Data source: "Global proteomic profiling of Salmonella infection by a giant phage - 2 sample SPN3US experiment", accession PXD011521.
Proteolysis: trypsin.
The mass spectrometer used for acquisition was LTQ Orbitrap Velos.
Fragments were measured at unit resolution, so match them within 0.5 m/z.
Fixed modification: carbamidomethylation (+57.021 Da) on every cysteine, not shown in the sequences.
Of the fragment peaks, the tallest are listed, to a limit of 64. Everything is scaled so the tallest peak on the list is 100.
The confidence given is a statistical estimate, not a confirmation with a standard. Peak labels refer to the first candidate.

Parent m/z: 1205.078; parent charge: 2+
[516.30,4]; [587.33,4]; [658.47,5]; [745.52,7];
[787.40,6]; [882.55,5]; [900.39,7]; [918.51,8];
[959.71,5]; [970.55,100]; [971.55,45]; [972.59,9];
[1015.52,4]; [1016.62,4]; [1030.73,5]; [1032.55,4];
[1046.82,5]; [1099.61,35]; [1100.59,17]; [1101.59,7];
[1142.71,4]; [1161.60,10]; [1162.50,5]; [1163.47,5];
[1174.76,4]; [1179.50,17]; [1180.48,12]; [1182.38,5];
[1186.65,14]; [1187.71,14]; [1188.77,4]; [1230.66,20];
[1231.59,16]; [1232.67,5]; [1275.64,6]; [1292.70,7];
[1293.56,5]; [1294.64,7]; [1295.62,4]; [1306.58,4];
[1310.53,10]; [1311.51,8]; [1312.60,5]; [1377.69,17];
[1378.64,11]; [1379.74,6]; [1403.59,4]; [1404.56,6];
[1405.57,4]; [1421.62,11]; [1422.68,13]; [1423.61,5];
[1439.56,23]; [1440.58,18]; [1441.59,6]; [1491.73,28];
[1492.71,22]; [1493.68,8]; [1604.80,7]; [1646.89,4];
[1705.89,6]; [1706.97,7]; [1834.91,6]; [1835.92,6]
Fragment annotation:
516.30,y4
587.33,y5
658.47,y6
745.52,y7
787.40,b8-H2O
900.39,b9-H2O
918.51,b9
970.55,y9
971.55,y9 M+1
1015.52,b10-NH3
1032.55,b10
1099.61,y10
1100.59,y10 M+1
1161.60,b11-H2O
1179.50,b11
1180.48,b11 M+1
1230.66,y11
1231.59,y11 M+1
1292.70,b12-H2O
1310.53,b12
1311.51,b12 M+1
1377.69,y12
1378.64,y12 M+1
1421.62,b13-H2O
1422.68,b13-NH3
1423.61,b13-NH3 M+1
1439.56,b13
1440.58,b13 M+1
1491.73,y13
1492.71,y13 M+1
1604.80,y14
1646.89,b15-H2O
1705.89,y15
1706.97,y15 M+1
1834.91,y16
1835.92,y16 M+1
Peptide candidates:
- DTTSGIETLNFMEPQSAADLIR (99%)
Elemental formula: C102H165N27O38S
Bond coverage: 12 of 21
Stretches of unproven order: D1-I6, P14-Q15, D19-R22